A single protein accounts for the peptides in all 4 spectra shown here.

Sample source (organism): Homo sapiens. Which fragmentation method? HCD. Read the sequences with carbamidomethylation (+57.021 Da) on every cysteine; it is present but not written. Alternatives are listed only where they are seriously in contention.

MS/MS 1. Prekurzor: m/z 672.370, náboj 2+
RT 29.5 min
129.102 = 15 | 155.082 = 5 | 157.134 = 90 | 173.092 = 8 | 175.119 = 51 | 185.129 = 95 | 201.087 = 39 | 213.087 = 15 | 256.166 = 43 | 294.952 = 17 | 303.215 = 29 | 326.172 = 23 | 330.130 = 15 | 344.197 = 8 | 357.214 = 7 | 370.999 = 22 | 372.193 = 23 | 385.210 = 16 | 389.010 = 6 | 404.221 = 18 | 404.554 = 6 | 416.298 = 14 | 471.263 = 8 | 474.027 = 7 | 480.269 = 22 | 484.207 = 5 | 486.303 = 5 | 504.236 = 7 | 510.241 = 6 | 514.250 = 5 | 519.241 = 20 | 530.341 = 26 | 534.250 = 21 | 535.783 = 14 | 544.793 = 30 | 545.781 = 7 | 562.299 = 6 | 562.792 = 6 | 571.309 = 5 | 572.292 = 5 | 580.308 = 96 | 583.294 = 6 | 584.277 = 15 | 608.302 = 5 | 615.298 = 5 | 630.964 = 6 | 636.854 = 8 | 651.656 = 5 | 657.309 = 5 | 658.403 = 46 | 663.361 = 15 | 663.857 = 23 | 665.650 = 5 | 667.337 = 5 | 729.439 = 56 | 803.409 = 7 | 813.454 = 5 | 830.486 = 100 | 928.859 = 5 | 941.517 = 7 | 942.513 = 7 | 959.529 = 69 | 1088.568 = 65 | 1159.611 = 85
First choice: ALAEETAQNLKR
P(correct): 0.99
Assigned peaks:
mz,ion
175.119,y1
303.215,y2
416.298,y3
530.341,y4
658.403,y5
729.439,y6
830.486,y7
959.529,y8
480.269,y8++
1088.568,y9
544.793,y9++
1159.611,y10
580.308,y10++
636.854,y11++
185.129,b2
256.166,b3
385.210,b4
514.250,b5
615.298,b6
813.454,y7-NH3
941.517,y8-H2O
471.263,y8-H2O++
535.783,y9-H2O++
571.309,y10-H2O++
157.134,a2
357.214,a4
663.361,prec-H2O++
663.857,prec-NH3++
155.082,int TA-H2O
173.092,int TA
201.087,int AE
330.130,int AEE
942.513,y8-H2O iso1

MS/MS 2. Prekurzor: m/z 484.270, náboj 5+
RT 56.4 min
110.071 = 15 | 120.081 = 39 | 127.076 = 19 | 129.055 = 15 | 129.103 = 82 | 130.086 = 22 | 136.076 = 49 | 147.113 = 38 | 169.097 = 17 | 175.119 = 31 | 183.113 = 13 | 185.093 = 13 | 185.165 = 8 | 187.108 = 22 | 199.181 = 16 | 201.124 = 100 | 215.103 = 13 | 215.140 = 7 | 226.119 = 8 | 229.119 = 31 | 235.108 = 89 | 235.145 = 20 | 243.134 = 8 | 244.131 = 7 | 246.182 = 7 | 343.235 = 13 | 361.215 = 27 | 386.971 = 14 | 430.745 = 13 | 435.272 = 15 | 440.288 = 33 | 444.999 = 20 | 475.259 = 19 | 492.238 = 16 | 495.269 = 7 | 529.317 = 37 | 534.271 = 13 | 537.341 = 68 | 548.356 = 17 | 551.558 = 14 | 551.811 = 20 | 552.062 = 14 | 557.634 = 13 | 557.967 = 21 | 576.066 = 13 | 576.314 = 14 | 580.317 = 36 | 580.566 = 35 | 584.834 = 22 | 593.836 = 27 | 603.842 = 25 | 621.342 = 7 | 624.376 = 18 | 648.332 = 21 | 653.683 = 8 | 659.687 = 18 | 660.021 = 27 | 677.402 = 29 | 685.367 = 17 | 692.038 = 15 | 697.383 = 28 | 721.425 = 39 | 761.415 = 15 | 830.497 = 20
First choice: VDLLDKLNHYLEDKPSPPPVK
P(correct): 0.99
Assigned peaks:
mz,ion
147.113,y1
246.182,y2
343.235,y3
440.288,y4
537.341,y5
624.376,y6
721.425,y7
361.215,y7++
603.842,y11++
685.367,y12++
621.342,y16+++
659.687,y17+++
697.383,y18+++
215.103,b2
660.021,b17+++
129.103,y1-H2O
130.086,y1-NH3
187.108,a2
110.071,imm(H)
136.076,imm(Y)

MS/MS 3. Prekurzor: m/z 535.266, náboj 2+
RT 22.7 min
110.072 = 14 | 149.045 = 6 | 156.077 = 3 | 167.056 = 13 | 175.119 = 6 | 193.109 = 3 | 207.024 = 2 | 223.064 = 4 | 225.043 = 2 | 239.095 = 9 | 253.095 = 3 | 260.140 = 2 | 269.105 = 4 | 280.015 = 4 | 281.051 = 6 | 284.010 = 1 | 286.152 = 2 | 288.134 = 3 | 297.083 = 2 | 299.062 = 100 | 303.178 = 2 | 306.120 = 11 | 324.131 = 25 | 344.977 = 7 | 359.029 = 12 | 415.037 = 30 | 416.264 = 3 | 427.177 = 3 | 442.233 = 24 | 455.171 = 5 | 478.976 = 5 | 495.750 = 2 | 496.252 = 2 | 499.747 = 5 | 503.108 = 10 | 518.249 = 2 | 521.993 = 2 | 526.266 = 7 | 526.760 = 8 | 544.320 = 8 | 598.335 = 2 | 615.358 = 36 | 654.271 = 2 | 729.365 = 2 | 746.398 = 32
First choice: ADHMAQLQR
P(correct): 0.99
Assigned peaks:
mz,ion
175.119,y1
303.178,y2
416.264,y3
544.320,y4
615.358,y5
746.398,y6
442.233,y7++
499.747,y8++
324.131,b3
455.171,b4
654.271,b6
286.152,y2-NH3
598.335,y5-NH3
729.365,y6-NH3
306.120,b3-H2O
427.177,a4
253.095,int DH
269.105,int HM
110.072,imm(H)

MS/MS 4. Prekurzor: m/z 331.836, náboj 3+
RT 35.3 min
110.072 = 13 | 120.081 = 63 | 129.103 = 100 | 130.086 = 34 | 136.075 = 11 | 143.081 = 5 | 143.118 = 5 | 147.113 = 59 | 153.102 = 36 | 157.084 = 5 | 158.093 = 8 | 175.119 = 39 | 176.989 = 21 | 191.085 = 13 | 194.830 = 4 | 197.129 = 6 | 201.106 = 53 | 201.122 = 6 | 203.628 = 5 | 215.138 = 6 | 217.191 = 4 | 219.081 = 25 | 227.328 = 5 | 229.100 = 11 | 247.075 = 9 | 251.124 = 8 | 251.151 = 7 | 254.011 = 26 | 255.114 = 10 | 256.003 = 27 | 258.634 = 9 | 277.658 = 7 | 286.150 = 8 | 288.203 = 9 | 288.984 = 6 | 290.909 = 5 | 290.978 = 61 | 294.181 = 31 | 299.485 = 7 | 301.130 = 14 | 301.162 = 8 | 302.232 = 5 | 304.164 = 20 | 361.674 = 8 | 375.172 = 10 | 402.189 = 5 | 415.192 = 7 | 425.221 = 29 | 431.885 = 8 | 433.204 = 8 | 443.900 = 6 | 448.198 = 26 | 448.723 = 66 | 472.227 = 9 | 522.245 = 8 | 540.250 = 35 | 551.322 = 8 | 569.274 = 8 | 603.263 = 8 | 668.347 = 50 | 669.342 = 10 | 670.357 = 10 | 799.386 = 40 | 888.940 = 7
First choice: PPMKDMFK
P(correct): 0.99
Assigned peaks:
mz,ion
147.113,y1
294.181,y2
425.221,y3
540.250,y4
668.347,y5
799.386,y6
448.723,y7++
299.485,y7+++
569.274,b5
129.103,y1-H2O
130.086,y1-NH3
522.245,y4-H2O
415.192,b7-H2O++
375.172,int MKD
472.227,int PMKD
603.263,int PMKDM
120.081,imm(F)

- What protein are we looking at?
  Exocyst complex component 8 (EXOC8, Q8IYI6).

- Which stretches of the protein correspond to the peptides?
  ALAEETAQNLKR (50-61), ADHMAQLQR (194-202), PPMKDMFK (245-252), VDLLDKLNHYLEDKPSPPPVK (357-377).

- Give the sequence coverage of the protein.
  7% (50 of 725 residues).